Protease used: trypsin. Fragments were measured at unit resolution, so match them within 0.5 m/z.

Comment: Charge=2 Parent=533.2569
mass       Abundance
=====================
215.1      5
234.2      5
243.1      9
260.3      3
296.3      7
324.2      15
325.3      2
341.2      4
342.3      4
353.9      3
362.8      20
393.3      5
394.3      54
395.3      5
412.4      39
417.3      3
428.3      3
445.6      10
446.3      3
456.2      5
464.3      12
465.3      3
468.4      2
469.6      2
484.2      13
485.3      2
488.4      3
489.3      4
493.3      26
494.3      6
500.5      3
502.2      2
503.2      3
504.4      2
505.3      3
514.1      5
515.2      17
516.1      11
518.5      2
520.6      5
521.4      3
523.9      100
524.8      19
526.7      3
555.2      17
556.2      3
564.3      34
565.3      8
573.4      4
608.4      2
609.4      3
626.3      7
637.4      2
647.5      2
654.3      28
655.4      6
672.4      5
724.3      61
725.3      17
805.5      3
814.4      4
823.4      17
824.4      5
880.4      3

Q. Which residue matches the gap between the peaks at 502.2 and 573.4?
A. The gap amounts to 71.2; the matching residue is alanine (A) at residue mass 71.0.

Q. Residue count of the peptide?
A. Residues: 9.

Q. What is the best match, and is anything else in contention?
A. ELVC[+57.0215]AVC[+57.0215]SK
Est. probability: 98%

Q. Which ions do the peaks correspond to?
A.
y2	234.2
y3	394.3
y4	493.3
y5	564.3
y6	724.3
y6++	362.8
y7	823.4
y7++	412.4
b2	243.1
b3	342.3
b4	502.2
b5	573.4
b6	672.4
y7-H2O	805.5
b3-H2O	324.2
b4-H2O	484.2
b5-H2O	555.2
b6-H2O	654.3
b7-H2O	814.4
a2	215.1
p-H2O++	523.9
y3 iso1	395.3
b4-H2O iso1	485.3
y4 iso1	494.3
b5-H2O iso1	556.2
y5 iso1	565.3
b6-H2O iso1	655.4
y6 iso1	725.3
y7 iso1	824.4

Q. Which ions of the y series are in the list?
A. y2, y3, y4, y5, y6 and y7.

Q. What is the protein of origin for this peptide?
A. Apoptosis 2 inhibitor (CGI_10023447, K1Q078), residues 836 to 844 (not unique: other genes encoding it, 24).

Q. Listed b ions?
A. b2, b3, b4, b5 and b6.